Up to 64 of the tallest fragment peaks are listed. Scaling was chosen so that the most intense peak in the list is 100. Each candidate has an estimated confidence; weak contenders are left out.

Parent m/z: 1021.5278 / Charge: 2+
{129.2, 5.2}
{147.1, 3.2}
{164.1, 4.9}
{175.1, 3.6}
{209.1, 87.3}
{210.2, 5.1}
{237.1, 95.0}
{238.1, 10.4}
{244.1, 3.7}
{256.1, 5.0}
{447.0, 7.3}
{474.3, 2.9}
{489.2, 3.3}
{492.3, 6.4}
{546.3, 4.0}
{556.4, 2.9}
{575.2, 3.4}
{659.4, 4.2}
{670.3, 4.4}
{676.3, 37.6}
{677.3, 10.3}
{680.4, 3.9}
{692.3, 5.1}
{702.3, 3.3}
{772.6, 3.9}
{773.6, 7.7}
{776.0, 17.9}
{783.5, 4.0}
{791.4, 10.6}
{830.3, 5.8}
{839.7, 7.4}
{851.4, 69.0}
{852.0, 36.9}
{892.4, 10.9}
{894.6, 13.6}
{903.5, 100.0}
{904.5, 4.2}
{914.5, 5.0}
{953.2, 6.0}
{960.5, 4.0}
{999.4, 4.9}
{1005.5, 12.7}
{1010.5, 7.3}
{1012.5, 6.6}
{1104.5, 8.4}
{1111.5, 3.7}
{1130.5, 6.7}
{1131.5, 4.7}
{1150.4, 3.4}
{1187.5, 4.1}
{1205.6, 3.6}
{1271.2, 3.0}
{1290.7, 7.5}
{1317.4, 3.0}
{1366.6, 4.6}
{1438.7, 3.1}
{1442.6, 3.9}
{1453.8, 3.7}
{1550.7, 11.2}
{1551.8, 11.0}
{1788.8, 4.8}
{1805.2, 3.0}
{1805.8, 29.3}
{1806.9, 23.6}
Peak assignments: y(1) +K (147.1) | y(5) (575.2) | y(6) +T (676.3) | y(7) +N(deam) (791.4) | y(8) +T (892.4) | y(9) +I (1005.5) | y(10) +V (1104.5) | y(11) +W (1290.7) | y(12) +Y (1453.8) | y(13) +P (1550.7) | y(13)^2+ (776.0) | y(16) +PGT (1805.8) | y(16)^2+ (903.5) | y(17)^2+ +V (953.2) | b(2) +HV (237.1) | b(5) +PGT (492.3) | b(10) (1150.4) | b(12) +TN(deam) (1366.6) | y(1)-H2O (129.2) | y(6)-NH3 (659.4) | y(16)-NH3 (1788.8) | y(16)-H2O^2+ (894.6) | b(5)-H2O (474.3) | a(2) (209.1) | parent-H2O^2+ (1012.5) | y(6) M+1 (677.3) | y(13) M+1 (1551.8) | y(16) M+1 (1806.9)
Hits: {"HVPGTPYWVITN(deam)TNTGRK": "very high"}
Formula: C92H140N26O27; Calculated mass: 2041.0381 Da; Precursor error: +1.4 ppm; Bonds covered: 12 of 17; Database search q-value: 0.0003; Precursor neutral mass: 2041.041 Da

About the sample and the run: The sample was digested using trypsin. These are HCD spectra acquired on Orbitrap Fusion. MS2 resolution: low (0.5 m/z tolerance).